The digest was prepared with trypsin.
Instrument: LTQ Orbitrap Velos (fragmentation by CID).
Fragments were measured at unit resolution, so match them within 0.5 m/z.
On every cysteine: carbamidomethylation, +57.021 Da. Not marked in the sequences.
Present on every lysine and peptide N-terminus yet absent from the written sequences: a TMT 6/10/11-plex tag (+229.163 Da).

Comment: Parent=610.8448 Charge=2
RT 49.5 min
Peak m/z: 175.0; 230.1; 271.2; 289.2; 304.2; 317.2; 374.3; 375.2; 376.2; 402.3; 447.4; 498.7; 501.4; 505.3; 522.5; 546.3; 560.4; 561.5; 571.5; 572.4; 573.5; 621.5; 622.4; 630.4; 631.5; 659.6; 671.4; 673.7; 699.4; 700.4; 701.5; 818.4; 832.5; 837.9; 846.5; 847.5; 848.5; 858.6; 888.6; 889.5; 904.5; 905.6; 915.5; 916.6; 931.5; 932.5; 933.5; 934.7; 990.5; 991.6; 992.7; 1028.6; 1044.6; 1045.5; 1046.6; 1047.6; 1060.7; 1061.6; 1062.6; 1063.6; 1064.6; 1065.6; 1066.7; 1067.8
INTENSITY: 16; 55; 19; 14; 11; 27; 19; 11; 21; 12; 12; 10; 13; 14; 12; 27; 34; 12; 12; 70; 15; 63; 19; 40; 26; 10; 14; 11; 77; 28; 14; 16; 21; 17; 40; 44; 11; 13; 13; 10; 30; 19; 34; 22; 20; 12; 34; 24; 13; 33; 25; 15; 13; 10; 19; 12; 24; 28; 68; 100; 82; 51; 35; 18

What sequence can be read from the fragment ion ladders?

A neutral mass of 1219.675 Da follows from the precursor at m/z 610.8448 with charge 2+.

y ladder from the C-terminus, baseline water + proton = 19.018:
y1 175.0: +156.0 = R
y ion 522.5: +347.5 = an unread stretch
y ion 621.5: +99.0 = V
y ion 847.5: +226.0 = possibly E + P, or L/I + L/I
y ion 904.5: +57.0 = G
Last y ion to MH+: 316.2 = S with the terminal +229.16

b series, N-terminal residue first, counted from a proton (1.007):
b1 317.2: +316.2 = S with the terminal +229.16
b2 374.3: +57.1 = G
b ion 699.4: +325.1 = an unread stretch
b ion 846.5: +147.1 = F
b ion 933.5: +87.0 = S
b ion 1046.6: +113.1 = L/I
Remainder from the last b ion to MH+ minus water: 156.1 = R

Sequence with mass gaps: SG<gap 226.0>VFSLR. L = Leu or Ile.

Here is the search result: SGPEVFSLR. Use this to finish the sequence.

PE accounts for the 226.0 gap (calc. 226.095).
The peptide's calculated mass is 1219.676 Da.

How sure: 99%
Matched peaks: y1 at 175.0; a1 at 289.2; b1 at 317.2; b2 at 374.3; y4-NH3 at 505.3; y4 at 522.5; y5 at 621.5; y5 M+1 at 622.4; a5 at 671.4; b5 at 699.4; b5 M+1 at 700.4; b6 at 846.5; y7 at 847.5; y7 M+1 at 848.5; y8 at 904.5; y8 M+1 at 905.6; b7-H2O at 915.5; b7-H2O M+1 at 916.6; b7 at 933.5; b7 M+1 at 934.7; b8-H2O at 1028.6; b8 at 1046.6; b8 M+1 at 1047.6